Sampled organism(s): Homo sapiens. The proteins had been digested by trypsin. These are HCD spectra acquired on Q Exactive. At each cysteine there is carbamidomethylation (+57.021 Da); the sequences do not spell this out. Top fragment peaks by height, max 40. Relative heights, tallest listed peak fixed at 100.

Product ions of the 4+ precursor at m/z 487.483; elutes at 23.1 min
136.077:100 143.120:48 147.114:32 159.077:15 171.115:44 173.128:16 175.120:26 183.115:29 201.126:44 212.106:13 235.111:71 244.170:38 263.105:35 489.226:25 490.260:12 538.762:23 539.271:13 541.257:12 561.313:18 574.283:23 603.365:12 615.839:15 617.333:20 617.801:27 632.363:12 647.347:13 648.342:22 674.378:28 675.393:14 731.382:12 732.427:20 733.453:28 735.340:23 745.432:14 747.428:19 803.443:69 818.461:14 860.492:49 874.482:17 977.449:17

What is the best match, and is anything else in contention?
DFLSSYSAVNQGHCHPK
Confidence: 99%
Runners-up: none found

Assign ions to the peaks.
136.08 (Y immonium) | 235.11 (a2) | 244.17 (y2) | 263.11 (b2) | 147.11 (y1) | 617.80 (y11 2+) | 489.23 (y8 2+) | 538.76 (y9 2+) | 574.28 (y10 2+) | 735.34 (y6) | 977.45 (y8) | 541.26 (y4)

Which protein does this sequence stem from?
Ornithine aminotransferase, mitochondrial (OAT, P04181), residues 80 to 96.